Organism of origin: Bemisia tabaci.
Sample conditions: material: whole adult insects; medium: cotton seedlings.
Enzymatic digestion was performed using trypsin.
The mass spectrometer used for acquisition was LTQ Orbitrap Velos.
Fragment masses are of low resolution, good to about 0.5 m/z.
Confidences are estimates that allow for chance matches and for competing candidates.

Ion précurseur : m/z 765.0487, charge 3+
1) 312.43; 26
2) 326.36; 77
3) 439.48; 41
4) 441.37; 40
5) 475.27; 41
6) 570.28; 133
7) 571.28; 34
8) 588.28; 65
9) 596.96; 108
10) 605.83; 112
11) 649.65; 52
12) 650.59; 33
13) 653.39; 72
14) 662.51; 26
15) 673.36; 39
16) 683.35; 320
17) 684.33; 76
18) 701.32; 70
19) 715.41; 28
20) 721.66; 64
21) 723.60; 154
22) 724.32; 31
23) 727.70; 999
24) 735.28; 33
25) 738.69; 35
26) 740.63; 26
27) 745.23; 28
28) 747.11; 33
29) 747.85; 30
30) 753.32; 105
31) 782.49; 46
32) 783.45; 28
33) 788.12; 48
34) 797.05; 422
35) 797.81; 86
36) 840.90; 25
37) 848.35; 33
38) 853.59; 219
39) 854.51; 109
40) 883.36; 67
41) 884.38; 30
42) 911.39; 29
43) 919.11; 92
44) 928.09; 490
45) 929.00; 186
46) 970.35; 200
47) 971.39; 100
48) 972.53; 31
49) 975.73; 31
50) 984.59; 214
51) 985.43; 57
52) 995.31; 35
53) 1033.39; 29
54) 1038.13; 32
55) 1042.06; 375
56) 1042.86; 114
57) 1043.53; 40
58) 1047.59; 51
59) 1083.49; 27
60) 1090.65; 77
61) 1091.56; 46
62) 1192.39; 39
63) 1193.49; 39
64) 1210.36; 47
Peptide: LPDLC(mmts)IFFNTLSTVLEEHR
ID confidence: 99%
Chemical formula: C103H161N25O30S2
Precursor mass error: -1.7 ppm
Intensity explained: 72%
Bond coverage: 14 of 18
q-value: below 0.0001
Protein: Small ribosomal subunit protein uS2m (BEMITA_LOCUS4172, A0A9P0F1X1)
Organism: Bemisia tabaci
Observed mass: 2292.124 Da
Fragment annotation: 326.36 = b3, 441.37 = y3, 570.28 = y4, 571.28 = y4 isotope, 588.28 = b5, 596.96 = b10-H2O++, 605.83 = b10++, 662.51 = b11++, 683.35 = y5, 684.33 = y5 isotope, 701.32 = b6, 723.60 = y12++, 727.70 = y18+++, 782.49 = y6, 783.45 = y6 isotope, 797.05 = y13++, 848.35 = b7, 853.59 = y14++ or b15-H2O++, 883.36 = y7, 884.38 = y7 isotope, 919.11 = y15-H2O++, 928.09 = y15++, 970.35 = y8, 971.39 = y8 isotope, 984.59 = y16++, 1042.06 = y17++, 1083.49 = y9, 1090.65 = y18++